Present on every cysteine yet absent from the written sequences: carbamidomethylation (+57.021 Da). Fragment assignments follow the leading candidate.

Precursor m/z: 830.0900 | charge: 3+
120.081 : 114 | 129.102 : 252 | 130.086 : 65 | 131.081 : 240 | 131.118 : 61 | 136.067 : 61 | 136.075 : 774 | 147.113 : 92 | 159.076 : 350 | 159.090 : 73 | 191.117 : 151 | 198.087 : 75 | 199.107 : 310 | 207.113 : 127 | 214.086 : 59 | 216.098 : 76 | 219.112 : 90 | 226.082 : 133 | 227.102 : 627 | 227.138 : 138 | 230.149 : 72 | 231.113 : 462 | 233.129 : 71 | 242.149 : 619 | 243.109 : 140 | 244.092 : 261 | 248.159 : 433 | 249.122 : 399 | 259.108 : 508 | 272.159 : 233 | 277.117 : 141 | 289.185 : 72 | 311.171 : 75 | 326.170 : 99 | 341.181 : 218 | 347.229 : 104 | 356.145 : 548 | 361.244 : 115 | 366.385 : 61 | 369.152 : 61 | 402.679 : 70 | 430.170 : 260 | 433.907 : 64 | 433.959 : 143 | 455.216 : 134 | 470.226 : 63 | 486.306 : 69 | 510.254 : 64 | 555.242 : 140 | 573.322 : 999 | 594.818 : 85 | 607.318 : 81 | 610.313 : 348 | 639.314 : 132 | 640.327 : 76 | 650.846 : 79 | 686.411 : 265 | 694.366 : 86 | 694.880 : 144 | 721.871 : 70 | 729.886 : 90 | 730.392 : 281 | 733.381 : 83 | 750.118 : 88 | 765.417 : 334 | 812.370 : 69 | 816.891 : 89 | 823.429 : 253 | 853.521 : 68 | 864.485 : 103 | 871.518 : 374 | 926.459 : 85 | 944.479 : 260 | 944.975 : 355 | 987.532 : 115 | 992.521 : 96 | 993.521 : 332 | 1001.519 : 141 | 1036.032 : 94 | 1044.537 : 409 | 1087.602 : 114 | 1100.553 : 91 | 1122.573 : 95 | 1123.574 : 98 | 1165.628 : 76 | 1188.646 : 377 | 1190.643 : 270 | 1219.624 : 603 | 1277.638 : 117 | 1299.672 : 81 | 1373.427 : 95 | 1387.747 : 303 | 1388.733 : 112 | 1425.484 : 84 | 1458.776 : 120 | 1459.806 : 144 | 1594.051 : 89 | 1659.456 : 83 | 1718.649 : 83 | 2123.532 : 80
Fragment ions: y1-H2O 129.102 | y1-NH3 130.086 | a2 131.081 | y1 147.113 | b2 159.076 | immonium W 159.090 | y2-H2O 230.149 | y2 248.159 | b3 272.159 | int PEV 326.170 | y3 347.229 | int NEW 430.170 | b5-NH3 470.226 | y5 573.322 | y11^2 594.818 | y6 686.411 | y13^2 694.366 | y14^2 729.886 | y14^2 M+1 730.392 | y8-H2O 853.521 | y8 871.518 | y17^2 944.479 | y17^2 M+1 944.975 | y18-NH3^2 992.521 | y19-NH3^2 1036.032 | y19^2 1044.537 | y10 1087.602 | b10 1100.553 | y11 1188.646 | y12-NH3 1299.672 | y13 1387.747 | y14 1458.776
Possible sequences: {"SALQSINEWAAQTTDGKLPEVTK at M+1": "60%", "SALQ(deam)SINEWAAQTTDGKLPEVTK": "25%", "anything else": "15%"}
Deamidation and a 13C precursor both add about 1 Da.
From protein: Serpin H1 (SERPINH1, P50454) | Position in protein: 168-190 | Neutral mass: 2487.248 Da (M+1 peak)

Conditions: Origin (species): Homo sapiens. Peptides were generated by digestion with trypsin. Fragmented using HCD.